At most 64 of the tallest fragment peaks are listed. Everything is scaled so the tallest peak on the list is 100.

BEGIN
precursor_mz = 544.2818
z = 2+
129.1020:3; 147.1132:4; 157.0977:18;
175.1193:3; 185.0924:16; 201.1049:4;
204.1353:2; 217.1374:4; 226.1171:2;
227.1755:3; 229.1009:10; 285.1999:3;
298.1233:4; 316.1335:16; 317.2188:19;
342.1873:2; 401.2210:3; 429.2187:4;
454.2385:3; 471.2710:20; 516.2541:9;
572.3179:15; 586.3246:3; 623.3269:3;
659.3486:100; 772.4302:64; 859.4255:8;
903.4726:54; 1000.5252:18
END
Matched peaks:
mz,ion
659.3486,y6
772.4302,y7
903.4726,y8
471.2710,y4
1000.5252,y9
157.0977,a2
185.0924,b2
316.1335,b3
572.3179,y5
229.1009,internal PM
516.2541,b5
201.1049,internal PM-CO
298.1233,b3-H2O
429.2187,b4
401.2210,a4
454.2385,y4-NH3
175.1193,y1
342.1873,internal PML
226.1171,internal PQ
Likeliest peptide: SPMLSTPQAR, probability 99%
Modifications: none
Theoretical neutral mass: 1086.5492 Da
Precursor mass error: -0.1 ppm
Share of listed intensity explained: 87%
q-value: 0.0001
Protein: Protein MAK10 homolog (LOC113496916, A0A7E5VUU6)
Location: 425-434
Measured neutral mass: 1086.549 Da
Stretches of unproven order: P7-A9

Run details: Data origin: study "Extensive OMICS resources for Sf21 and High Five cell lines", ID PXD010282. Species listed for the study: Spodoptera frugiperda and Trichoplusia ni. Conditions of this sample: strain: High Five; material: cells; extract: tryptic peptides, high pH reversed-phase prefractionated; method: MaxQuant Andromeda peak list, HCD FTMS. Proteolytic enzyme: trypsin. Processing: isotope clusters collapsed and converted to charge 1; other peaks left as measured.